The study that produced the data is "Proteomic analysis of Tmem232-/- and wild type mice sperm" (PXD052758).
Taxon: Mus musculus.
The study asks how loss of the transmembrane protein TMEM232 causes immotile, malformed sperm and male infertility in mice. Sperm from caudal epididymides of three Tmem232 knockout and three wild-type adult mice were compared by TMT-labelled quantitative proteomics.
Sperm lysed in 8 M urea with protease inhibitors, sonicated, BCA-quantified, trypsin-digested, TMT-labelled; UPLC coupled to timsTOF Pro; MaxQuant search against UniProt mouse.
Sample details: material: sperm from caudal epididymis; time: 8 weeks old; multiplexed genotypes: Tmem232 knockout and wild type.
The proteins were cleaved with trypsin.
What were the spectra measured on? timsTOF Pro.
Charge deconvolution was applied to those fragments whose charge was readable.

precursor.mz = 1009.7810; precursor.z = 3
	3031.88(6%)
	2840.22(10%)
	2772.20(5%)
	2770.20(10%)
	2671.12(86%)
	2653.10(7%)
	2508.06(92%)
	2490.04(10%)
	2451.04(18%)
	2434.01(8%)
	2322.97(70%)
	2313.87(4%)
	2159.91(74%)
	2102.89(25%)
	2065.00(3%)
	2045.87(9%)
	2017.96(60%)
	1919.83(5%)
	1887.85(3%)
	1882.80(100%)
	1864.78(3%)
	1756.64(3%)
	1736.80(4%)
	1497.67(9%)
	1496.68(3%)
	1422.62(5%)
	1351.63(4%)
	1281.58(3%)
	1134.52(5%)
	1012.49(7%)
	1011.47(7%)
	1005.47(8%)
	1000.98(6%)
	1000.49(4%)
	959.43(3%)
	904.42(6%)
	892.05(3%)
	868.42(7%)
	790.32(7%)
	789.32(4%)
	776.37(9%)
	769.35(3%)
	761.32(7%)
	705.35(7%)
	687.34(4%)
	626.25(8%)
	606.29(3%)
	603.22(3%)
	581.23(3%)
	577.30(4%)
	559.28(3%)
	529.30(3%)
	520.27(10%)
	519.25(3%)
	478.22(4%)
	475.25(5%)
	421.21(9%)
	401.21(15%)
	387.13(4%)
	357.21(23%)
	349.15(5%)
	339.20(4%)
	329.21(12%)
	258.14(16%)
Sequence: SVAVYGQYGGYPC(+57.02)EGSAFETQSC(+57.02)KPER (0.99)
Calculated mass: 3026.3175 Da
Precursor mass error: +1.2 ppm
Matched intensity: 77%
Backbone bonds with an ion: 17 of 26
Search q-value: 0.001
From protein: Complement component C7 (C7, D3YXF5)
Protein positions: 51-77
Organism: Mus musculus
Measured neutral mass: 3026.321 Da
Residues the ladder does not order: S1-A3, P12-E14, G15-A17, S22-C23, P25-R27
Fragment ions: {"b3": 258.14, "a4": 329.21, "b4-H2O": 339.20, "int(YGQ)": 349.15, "b4": 357.21, "int(PC(+57.02)E)": 387.13, "y3": 401.21, "b5": 520.27, "y4": 529.30, "b6-H2O": 559.28, "b6": 577.30, "b7-H2O": 687.34, "b7": 705.35, "y6": 776.37, "b8": 868.42, "y7": 904.42, "y8": 1005.47, "y9": 1134.52, "y10": 1281.58, "y12-NH3": 1422.62, "y13": 1496.68, "y16-H2O": 1864.78, "y16": 1882.80, "y17": 2045.87, "y18": 2102.89, "y19": 2159.91, "y20": 2322.97, "y21-NH3": 2434.01, "y21": 2451.04, "y22-H2O": 2490.04, "y22": 2508.06, "y23-H2O": 2653.10, "y23": 2671.12, "y24": 2770.20}